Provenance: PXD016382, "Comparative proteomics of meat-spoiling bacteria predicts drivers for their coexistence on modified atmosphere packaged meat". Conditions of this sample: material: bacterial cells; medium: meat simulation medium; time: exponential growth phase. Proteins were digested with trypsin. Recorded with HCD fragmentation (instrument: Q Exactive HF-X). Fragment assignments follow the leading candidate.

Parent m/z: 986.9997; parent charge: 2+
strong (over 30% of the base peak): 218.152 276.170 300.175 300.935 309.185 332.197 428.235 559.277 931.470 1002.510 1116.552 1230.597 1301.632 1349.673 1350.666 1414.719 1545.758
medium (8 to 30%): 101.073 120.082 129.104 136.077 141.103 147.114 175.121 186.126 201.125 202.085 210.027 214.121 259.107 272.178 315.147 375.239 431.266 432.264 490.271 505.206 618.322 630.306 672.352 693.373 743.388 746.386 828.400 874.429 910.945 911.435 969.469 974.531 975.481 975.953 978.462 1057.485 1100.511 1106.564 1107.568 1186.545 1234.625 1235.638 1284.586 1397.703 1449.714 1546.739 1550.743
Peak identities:
  175.121 y1
  276.170 y2
  375.239 y3
  490.271 y4
  618.322 y5
  746.386 y6
  931.470 y8
  1002.510 y9
  1116.552 y10
  1230.597 y11
  1301.632 y12
  1414.719 y13
  1545.758 y14
  300.175 b2
  428.235 b3
  559.277 b4
  672.352 b5
  1397.703 y13-NH3
  828.400 y15-H2O++
  272.178 a2
  201.125 VT internal
  315.147 WQ internal
  101.073 Imm-Q
Peptide call: LWQMLANNAGQQQDVTR
Assignment confidence: very strong, 99%
Other possibilities: none
Formula: C83H133N27O27S; Precursor error: +13.4 ppm; Cleavages seen: 14 of 16; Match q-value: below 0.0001; Source protein: tRNA(Met) cytidine acetate ligase (tmcAL, A0AB35FXI6); Residues: 367-383; Taxon: Leuconostoc gelidum; Measured neutral mass: 1971.985 Da
Further peaks fit a co-eluting peptide: NSGYTVDGAMSQQTVVNAK (2+), giving y1 147.114, b2 202.085, y2 218.152, b3 259.107, y3 332.197, y4 431.266, y9 974.531